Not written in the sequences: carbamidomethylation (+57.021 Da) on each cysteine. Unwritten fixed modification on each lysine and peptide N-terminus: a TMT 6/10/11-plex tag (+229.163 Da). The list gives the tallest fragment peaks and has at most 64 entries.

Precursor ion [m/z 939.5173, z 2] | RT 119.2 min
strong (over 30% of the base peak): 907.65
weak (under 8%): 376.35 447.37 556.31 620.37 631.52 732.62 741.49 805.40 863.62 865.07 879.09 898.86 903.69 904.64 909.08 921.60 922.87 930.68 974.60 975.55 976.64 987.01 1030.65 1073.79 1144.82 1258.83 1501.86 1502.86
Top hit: M[Oxidation]QDNAPLMTALAK
Confidence: 90%
Mods: oxidation on M1; Calculated monoisotopic mass: 1877.0156 Da; Explained intensity: 14%; Organism: Homo sapiens; Precursor neutral mass: 1877.020 Da; Order not fixed by the main ion series: M1-D3, N4-A5, P6-T9, A10-L11
Assigned peaks: {"y10": 1258.83, "y8": 1073.79, "b3": 620.37, "b5": 805.40, "y1": 376.35, "b12": 1502.86, "y2": 447.37, "y4": 631.52}

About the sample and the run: Source organism: Homo sapiens. The sample: run type: fraction series; strain: Jurkat; material: cells; health: T-cell acute lymphoblastic leukemia cell line; time: 4 hours; tmt channels: vehicle (DMSO) x3, ALV1 1 µM, ALV2 1 µM; fraction: 16. The peptides come from proteins digested with trypsin. How were the spectra acquired? On Orbitrap Fusion Lumos, using CID. Fragment masses are of low resolution, good to about 0.5 m/z.